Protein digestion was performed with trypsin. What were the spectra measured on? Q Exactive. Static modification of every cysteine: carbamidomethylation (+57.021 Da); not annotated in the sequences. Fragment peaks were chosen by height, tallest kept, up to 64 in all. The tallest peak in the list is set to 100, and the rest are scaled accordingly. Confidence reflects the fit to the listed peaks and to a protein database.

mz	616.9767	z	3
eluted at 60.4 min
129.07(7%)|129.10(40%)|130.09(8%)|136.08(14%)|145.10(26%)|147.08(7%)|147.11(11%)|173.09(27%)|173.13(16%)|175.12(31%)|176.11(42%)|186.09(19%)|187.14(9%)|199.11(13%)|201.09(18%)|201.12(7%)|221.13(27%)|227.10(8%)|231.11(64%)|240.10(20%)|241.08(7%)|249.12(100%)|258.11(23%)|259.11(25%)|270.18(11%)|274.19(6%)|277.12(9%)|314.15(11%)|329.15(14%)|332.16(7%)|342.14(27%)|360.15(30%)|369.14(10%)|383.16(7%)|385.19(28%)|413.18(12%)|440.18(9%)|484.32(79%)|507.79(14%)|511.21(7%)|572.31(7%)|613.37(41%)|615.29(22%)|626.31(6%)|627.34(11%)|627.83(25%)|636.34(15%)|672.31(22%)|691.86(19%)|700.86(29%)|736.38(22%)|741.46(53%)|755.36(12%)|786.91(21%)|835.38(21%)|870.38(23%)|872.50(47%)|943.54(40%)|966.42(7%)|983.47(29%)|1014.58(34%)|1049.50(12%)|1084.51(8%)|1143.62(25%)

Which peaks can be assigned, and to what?
175.12 (y1 +R) | 274.19 (y2 +V) | 484.32 (y4 +PI) | 613.37 (y5 +E) | 741.46 (y6 +K) | 872.50 (y7 +M) | 943.54 (y8 +A) | 1014.58 (y9 +A) | 507.79 (y9^2+) | 1143.62 (y10 +E) | 572.31 (y10^2+) | 636.34 (y11^2+ +Q) | 700.86 (y12^2+ +E) | 736.38 (y13^2+ +A) | 786.91 (y14^2+ +T) | 277.12 (b2 +EF) | 627.34 (y11-18^2+) | 627.83 (y11-17^2+) | 691.86 (y12-18^2+) | 259.11 (b2-18) | 360.15 (b3-18) | 249.12 (a2) | 145.10 (internal-TA-28) | 173.09 (internal-TA) | 199.11 (internal-EP-28) | 201.09 (internal-AE) | 227.10 (internal-EP) | 240.10 (internal-EQ-18) | 258.11 (internal-EQ) | 329.15 (internal-AEQ)

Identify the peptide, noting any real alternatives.
EFTAEQEAAMKEPIVR
Certainty: 0.99
Alternative assignments: n/a

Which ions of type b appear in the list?
b2.